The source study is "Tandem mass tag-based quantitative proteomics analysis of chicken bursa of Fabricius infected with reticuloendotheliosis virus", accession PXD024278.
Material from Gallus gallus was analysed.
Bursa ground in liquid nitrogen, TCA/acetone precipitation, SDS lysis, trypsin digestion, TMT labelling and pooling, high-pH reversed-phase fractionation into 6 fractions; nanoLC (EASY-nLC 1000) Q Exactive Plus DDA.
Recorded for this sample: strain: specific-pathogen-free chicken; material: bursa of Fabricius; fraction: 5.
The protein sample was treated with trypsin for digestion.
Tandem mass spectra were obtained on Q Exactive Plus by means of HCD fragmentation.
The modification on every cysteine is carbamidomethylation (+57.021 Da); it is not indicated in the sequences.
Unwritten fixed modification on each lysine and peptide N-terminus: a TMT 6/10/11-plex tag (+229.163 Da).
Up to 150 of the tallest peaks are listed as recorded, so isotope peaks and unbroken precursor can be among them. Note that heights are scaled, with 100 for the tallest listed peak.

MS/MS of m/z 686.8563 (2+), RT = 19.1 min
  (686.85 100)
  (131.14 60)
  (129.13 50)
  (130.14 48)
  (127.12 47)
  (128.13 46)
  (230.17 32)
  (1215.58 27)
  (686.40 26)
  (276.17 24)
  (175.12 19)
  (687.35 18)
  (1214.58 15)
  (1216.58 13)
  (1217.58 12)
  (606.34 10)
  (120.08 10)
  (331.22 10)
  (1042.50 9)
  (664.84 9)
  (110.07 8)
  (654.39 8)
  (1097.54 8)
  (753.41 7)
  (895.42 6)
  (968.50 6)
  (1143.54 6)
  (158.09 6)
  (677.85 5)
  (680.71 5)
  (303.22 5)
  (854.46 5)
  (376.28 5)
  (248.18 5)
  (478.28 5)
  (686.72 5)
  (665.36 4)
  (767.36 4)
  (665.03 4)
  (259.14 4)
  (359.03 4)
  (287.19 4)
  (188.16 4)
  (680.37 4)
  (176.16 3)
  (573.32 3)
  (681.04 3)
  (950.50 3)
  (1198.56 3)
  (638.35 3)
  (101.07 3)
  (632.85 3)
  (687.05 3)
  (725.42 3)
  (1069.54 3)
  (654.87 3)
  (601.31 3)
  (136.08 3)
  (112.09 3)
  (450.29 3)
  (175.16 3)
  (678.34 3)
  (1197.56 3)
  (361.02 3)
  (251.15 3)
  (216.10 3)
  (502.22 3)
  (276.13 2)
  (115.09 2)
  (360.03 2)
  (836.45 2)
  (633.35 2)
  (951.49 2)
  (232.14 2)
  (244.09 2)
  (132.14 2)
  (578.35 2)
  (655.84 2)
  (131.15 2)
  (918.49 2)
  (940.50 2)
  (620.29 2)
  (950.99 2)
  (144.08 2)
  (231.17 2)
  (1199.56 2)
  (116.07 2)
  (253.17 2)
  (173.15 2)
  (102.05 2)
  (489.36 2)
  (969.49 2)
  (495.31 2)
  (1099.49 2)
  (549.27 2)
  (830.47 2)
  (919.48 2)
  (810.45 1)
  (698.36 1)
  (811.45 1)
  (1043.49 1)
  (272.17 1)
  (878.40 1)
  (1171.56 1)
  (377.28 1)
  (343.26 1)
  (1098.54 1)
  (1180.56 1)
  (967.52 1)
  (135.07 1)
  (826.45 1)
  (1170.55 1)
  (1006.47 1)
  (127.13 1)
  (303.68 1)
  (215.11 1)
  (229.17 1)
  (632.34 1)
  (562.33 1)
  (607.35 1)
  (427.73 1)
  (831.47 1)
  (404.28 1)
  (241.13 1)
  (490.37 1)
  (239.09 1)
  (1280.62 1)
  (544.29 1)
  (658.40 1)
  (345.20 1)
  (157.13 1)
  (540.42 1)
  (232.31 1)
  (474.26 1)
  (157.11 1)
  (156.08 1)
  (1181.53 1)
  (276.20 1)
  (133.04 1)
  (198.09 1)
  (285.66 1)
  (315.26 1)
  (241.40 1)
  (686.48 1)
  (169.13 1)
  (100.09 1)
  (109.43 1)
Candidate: TFQFTNETR (secure, 99%)
Chemical formula: C58[13C]4H94N15[15N]O19
Calculated monoisotopic mass: 1371.6986 Da
Mass error: -0.4 ppm
Bond coverage: 8 of 8
Measured neutral mass: 1371.698 Da
Peptide ends: one end was not made by the enzyme
Residues the ladder does not order: none
Annotation:
101.07: Q immonium
102.05: E immonium
112.09: R-NH3 immonium
120.08: F immonium
127.12: reporter
127.13: reporter
128.13: reporter
129.13: reporter
130.14: reporter
131.14: reporter
131.15: reporter
132.14: reporter isotope
157.11: y1-H2O
158.09: y1-NH3
175.12: y1
230.17: tag ion
231.17: tag ion isotope
259.14: y2-NH3
276.17: y2
303.22: a1
331.22: b1
450.29: a2
478.28: b2
502.22: y4-NH3
578.35: a3
606.34: b3
607.35: b3 isotope
620.29: y5
677.85: parent-H2O 2+
686.85: parent 2+
687.35: parent 2+ isotope
725.42: a4
753.41: b4
767.36: y6
836.45: b5-H2O
854.46: b5
878.40: y7-NH3
895.42: y7
940.50: a6
950.50: b6-H2O
968.50: b6
1042.50: y8
1043.49: y8 isotope
1097.54: b7
1098.54: b7 isotope
1180.56: b8-H2O